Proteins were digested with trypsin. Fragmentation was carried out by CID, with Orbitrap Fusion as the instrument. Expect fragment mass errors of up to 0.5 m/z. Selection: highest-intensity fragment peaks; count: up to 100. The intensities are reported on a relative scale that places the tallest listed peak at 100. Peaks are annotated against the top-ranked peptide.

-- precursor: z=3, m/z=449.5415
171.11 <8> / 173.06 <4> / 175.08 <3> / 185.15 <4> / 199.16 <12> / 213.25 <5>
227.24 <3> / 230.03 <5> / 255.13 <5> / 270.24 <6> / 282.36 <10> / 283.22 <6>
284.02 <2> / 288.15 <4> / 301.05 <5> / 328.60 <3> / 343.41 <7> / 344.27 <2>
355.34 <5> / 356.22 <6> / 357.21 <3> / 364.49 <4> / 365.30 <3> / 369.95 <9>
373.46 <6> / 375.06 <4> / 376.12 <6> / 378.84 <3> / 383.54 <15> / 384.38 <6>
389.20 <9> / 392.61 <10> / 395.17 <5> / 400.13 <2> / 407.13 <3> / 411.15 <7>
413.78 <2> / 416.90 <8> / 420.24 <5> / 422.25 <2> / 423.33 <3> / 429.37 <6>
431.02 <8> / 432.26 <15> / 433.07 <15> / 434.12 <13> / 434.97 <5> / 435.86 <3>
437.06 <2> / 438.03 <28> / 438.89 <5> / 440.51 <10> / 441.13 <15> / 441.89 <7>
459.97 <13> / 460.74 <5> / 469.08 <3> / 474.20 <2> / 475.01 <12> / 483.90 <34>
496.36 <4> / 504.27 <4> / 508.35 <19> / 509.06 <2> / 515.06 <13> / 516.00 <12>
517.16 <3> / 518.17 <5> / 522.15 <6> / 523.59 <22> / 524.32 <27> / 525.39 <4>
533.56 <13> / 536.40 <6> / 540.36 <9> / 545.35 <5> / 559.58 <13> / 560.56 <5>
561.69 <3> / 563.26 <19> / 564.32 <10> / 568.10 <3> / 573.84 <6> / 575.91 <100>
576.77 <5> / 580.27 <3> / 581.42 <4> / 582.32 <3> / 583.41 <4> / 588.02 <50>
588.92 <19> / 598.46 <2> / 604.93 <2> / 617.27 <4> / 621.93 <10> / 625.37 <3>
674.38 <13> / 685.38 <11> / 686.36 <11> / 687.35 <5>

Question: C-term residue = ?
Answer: Arginine, symbol R.

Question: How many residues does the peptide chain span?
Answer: Residues: 12.

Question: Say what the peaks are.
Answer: 588.02 y10^2+; 563.26 y4; 559.58 y9^2+; 459.97 y7^2+; 392.61 b8^2+ or y10^3+; 282.36 y4^2+; 230.03 b3; 173.06 b2; 288.15 y2; 175.08 y1

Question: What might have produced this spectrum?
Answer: DGGAQHFADC[+57.0215]LR
Match confidence: 0.98

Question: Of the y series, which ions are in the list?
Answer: y1, y2, y4, y7, y9 and y10.

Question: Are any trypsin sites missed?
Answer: No, none.

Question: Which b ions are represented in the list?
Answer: b2 and b3.